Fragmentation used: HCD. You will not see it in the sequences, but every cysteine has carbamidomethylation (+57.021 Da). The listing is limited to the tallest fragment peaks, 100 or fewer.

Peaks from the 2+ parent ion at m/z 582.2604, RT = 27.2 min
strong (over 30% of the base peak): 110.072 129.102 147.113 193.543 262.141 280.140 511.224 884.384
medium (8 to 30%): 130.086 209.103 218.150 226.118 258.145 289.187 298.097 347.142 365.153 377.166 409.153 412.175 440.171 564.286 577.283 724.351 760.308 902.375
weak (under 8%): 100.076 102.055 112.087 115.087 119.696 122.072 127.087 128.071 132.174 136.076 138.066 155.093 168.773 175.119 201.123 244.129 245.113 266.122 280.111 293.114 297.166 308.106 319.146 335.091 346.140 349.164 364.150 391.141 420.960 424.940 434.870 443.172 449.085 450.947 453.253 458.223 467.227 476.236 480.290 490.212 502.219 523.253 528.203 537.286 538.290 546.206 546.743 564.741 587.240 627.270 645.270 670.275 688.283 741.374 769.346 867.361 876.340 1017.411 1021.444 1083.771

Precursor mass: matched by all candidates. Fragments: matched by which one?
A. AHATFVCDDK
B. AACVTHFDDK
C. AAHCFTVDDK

(C)

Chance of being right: 0.99
Peaks accounted for: [(147.113, "y1"), (262.141, "y2"), (377.166, "y3"), (476.236, "y4"), (577.283, "y5"), (724.351, "y6"), (884.384, "y7"), (1021.444, "y8"), (511.224, "y8++"), (546.743, "y9++"), (280.140, "b3"), (440.171, "b4"), (587.240, "b5"), (688.283, "b6"), (902.375, "b8"), (1017.411, "b9"), (129.102, "y1-H2O"), (130.086, "y1-NH3"), (244.129, "y2-H2O"), (245.113, "y2-NH3"), (458.223, "y4-H2O"), (867.361, "y7-NH3"), (502.219, "y8-H2O++"), (670.275, "b6-H2O"), (769.346, "b7-H2O"), (115.087, "a2"), (412.175, "a4"), (201.123, "int. TV"), (209.103, "int. AH"), (280.111, "int. CF-CO"), (298.097, "int. HC"), (308.106, "int. CF"), (391.141, "int. CFT-H2O"), (409.153, "int. CFT"), (110.072, "imm(H)")]